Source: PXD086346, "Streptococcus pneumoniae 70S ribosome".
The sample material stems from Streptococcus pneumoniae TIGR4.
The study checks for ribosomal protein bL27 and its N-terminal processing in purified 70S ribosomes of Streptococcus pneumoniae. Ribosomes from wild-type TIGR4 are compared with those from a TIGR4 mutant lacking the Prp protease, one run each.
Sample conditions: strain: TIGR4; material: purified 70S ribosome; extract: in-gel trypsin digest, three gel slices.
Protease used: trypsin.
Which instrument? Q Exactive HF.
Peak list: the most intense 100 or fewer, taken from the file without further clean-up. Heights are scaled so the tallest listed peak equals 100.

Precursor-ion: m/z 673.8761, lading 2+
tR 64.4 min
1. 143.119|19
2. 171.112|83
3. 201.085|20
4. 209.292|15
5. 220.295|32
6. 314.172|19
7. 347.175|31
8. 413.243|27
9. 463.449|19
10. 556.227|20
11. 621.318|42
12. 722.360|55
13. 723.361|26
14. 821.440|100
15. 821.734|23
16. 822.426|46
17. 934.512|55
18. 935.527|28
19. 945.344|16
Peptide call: VAELIVTGFNQR
Confidence in the match: probable
Alternative assignments: none found
Modifications: none
Chemical formula: C60H99N17O18
Calculated mass: 1345.7354 Da
Bonds covered: 5 of 11
Taxon: Streptococcus pneumoniae
Neutral mass: 1345.738 Da
Annotated peaks:
  621.318 y5
  722.360 y6
  821.440 y7
  934.512 y8
  171.112 b2
  413.243 b4
  143.119 a2
  314.172 int. AEL
  723.361 y6+i